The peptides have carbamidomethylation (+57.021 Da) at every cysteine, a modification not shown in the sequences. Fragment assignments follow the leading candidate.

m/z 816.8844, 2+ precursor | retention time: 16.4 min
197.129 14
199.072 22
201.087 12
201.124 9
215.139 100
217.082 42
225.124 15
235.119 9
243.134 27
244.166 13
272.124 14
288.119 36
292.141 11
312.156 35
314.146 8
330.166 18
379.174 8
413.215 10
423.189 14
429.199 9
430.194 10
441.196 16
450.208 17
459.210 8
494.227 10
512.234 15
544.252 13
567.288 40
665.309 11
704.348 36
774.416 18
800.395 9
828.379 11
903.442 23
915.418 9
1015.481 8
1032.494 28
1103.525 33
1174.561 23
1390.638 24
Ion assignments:
y4	413.215
y6 +GP	567.288
y7 +H	704.348
y9 +AQ	903.442
y10 +E	1032.494
y11 +A	1103.525
y12 +A	1174.561
y14 +SE	1390.638
b2 +EL	243.134
b3 +S	330.166
b4 +E	459.210
b2-H2O	225.124
b3-H2O	312.156
b4-H2O	441.196
b5-H2O	512.234
a2	215.139
internal SE-H2O	199.072
internal EA	201.087
internal LS	201.124
internal SE	217.082
internal PH	235.119
internal EAA	272.124
internal SEA	288.119
internal HGP	292.141
internal GPHS	379.174
internal HGPH	429.199
Proposed peptide: ELSEAAEAQHGPHSAV (very strong)
Modified residues: none
Elemental formula: C68H105N21O26
Taxon: Homo sapiens
Residues whose order the peaks leave open: E1-L2, A8-Q9, G11-P12, H13-V16

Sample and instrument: Origin (species): Homo sapiens. Experimental condition: clinical group: histologically normal; time: adult; material: monocytes; extract: basic reversed-phase peptide fractionation; method: basic reversed-phase fractionation, LTQ Orbitrap Elite; fraction: 10. Fragmentation method: HCD.